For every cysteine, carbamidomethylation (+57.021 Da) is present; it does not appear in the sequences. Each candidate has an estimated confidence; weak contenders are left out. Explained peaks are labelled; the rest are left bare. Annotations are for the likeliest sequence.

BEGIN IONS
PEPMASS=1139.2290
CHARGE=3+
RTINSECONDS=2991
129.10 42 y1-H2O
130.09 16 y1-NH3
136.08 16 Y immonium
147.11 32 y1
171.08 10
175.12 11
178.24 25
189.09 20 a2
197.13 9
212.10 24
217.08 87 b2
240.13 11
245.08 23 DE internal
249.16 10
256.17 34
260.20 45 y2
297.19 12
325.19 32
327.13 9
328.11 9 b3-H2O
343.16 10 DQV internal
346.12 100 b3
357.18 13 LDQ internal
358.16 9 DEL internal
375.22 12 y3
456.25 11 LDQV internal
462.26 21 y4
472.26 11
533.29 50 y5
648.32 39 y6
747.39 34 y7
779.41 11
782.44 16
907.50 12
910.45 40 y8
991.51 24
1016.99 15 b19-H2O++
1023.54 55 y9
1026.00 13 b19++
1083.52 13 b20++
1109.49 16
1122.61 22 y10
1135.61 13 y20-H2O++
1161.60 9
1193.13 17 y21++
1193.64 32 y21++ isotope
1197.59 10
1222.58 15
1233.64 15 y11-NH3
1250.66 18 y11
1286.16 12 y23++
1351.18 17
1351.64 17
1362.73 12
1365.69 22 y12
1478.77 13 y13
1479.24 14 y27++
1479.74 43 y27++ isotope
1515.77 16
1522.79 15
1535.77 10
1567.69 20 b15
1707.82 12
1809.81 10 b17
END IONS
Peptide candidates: {"TDELGAEEGEPRPADIEKLDQVLYVDASDLK": "99%"}
Molecular formula: C147H235N37O56; Mass error: -0.8 ppm; Share of listed intensity explained: 70%; Backbone bonds with an ion: 20 of 30; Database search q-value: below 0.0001; Observed mass: 3414.665 Da; Residues whose order the peaks leave open: T1-D2, G5-E8, G9-E10, P11-D15, I16-E17

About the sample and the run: The biological material was derived from Prevotella intermedia ATCC 25611 = DSM 20706. The sample: strain: ATCC 25611; medium: brain-heart infusion and tryptic soy broth with hemin, vitamin K and cysteine; time: 24 h growth. The proteins were cleaved with trypsin. Measured on Orbitrap Fusion Lumos.